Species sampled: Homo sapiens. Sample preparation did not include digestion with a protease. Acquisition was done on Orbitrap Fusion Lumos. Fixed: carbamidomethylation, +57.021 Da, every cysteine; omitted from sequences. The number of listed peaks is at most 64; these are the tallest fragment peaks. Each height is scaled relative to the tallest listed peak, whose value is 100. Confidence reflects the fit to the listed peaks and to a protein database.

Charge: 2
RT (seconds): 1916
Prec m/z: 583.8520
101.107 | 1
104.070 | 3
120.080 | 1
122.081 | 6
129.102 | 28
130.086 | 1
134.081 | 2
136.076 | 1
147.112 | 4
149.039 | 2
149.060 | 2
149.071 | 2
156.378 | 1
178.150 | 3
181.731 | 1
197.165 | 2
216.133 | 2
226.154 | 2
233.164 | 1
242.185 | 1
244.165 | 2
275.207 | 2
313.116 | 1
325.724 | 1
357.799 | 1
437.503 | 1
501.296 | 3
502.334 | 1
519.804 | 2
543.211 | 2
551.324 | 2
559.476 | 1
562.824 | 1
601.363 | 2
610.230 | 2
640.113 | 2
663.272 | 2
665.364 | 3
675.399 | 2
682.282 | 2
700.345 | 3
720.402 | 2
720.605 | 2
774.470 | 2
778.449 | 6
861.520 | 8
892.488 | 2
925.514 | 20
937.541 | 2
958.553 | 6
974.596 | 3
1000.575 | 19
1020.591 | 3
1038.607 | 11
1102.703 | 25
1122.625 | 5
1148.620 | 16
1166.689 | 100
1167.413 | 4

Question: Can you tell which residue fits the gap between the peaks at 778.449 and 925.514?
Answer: That is a gap of 147.065, so it matches phenylalanine (F) (residue mass 147.068).

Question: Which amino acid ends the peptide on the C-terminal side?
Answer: Lysine (K).

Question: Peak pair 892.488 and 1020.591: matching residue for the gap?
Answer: Observed difference: 128.103. Matching residue: lysine (K). Residue mass: 128.095.

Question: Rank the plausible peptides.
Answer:
1. KLFIGM[Oxidation]VSKK [99%]

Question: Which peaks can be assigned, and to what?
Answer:
147.112: y1
275.207: y2
665.364: y6
778.449: y7
925.514: y8
1038.607: y9
519.804: y9²⁺
242.185: b2
502.334: b4
892.488: b8
1020.591: b9
129.102: y1-H2O
130.086: y1-NH3
601.363: y6-CH4SO
861.520: y8-CH4SO
974.596: y9-CH4SO
101.107: a1
1166.689: precursor
120.080: imm. F

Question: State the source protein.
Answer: CUGBP Elav-like family member 2 (CELF2, O95319), residues 133 to 142.

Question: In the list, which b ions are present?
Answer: b2, b4, b8 and b9.

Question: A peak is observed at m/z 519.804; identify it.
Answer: The signal at m/z 519.804 is annotated y9²⁺: the last 9 residues (LFIGMVSKK), charge 2+.

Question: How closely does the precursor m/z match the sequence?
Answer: The error is +0.1 ppm relative to the theoretical m/z of 583.8519.